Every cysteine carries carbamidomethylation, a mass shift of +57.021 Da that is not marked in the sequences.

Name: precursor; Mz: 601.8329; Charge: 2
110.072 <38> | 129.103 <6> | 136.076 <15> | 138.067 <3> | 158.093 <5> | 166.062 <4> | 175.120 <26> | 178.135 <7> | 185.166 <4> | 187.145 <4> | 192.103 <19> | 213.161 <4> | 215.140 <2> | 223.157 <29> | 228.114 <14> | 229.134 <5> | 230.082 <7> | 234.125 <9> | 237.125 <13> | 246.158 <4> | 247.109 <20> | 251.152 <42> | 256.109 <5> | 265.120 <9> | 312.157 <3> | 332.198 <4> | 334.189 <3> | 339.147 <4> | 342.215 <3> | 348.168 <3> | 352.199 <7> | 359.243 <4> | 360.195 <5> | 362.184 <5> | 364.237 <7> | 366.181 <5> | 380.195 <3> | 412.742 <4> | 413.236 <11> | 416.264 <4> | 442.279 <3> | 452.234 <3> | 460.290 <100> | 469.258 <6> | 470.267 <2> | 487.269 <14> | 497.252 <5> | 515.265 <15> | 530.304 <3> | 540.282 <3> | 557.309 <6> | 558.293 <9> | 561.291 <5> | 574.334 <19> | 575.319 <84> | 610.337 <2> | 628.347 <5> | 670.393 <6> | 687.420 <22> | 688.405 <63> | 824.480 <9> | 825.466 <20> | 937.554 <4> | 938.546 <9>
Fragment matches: 175.120 y1+, 246.158 y2+, 359.243 y3+, 460.290 y4+, 575.319 y5+, 688.405 y6+, 825.466 y7+, 413.236 y7++, 938.546 y8+, 265.120 b2+, 515.265 b4+, 628.347 b5+, 158.093 y1-NH3+, 229.134 y2-NH3+, 342.215 y3-NH3+, 442.279 y4-H2O+, 557.309 y5-H2O+, 558.293 y5-NH3+, 670.393 y6-H2O+, 247.109 b2-H2O+, 360.195 b3-H2O+, 497.252 b4-H2O+, 610.337 b5-H2O+, 237.125 a2+, 487.269 a4+, 187.145 int TL-CO, 215.140 int TL, 223.157 int LH-CO, 251.152 int LH, 334.189 int TLH-H2O, 352.199 int TLH, 364.237 int LHI, 366.181 int HIN[Deamidated], 110.072 imm H, 136.076 imm Y
Proposed sequence: YTLHIN[Deamidated]TLAR
Estimated confidence: 0.99
PTMs: deamidation on N6 | Theoretical neutral mass: 1201.6455 Da | Taxon: Homo sapiens | Measured neutral mass: 1201.651 Da

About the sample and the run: The origin of the sample is Homo sapiens. Proteins were proteolysed with trypsin. Fragmented by HCD.